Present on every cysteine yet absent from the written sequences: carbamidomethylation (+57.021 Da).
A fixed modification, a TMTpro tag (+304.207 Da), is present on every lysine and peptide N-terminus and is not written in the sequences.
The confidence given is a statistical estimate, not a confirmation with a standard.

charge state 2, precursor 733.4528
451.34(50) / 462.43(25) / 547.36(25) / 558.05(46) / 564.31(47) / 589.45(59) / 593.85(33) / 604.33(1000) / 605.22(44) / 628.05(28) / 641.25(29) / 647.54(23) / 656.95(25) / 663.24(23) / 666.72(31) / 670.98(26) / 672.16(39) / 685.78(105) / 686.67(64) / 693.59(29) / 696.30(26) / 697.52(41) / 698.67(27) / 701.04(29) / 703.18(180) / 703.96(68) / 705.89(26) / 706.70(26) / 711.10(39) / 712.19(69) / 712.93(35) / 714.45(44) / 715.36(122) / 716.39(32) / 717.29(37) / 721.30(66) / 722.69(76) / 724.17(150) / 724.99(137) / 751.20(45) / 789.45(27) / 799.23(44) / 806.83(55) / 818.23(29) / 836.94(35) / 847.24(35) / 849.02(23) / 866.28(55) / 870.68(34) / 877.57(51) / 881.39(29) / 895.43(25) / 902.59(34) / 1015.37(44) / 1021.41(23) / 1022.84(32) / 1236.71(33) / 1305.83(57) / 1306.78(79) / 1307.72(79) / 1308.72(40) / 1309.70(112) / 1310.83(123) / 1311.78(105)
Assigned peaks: 451.34 = y1 +K, 693.59 = y3 +EI, 877.57 = y5 +PS, 589.45 = b2 +QR, 902.59 = b5 +PSE
Candidate: QRPSEIK [good]
Calculated mass: 1464.8910 Da
Error: +0.1 ppm
Explained intensity: 5%
Cleavages seen: 4 of 6
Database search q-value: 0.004

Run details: Sample: Homo sapiens. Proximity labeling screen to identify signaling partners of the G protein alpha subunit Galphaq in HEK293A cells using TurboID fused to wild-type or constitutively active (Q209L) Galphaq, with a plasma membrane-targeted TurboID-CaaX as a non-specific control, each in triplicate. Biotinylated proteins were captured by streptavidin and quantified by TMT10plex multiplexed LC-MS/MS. Sample conditions: strain: HEK293A; material: cells; extract: streptavidin pulldown of biotinylated proteins; multiplexed conditions: Galphaq(Q209L)-TurboID, Galphaq(wild type)-TurboID, TurboID-CaaX control. The proteins had been digested by trypsin. Instrument = Orbitrap Fusion; fragmentation = CID. Fragment masses are of low resolution, good to about 0.5 m/z.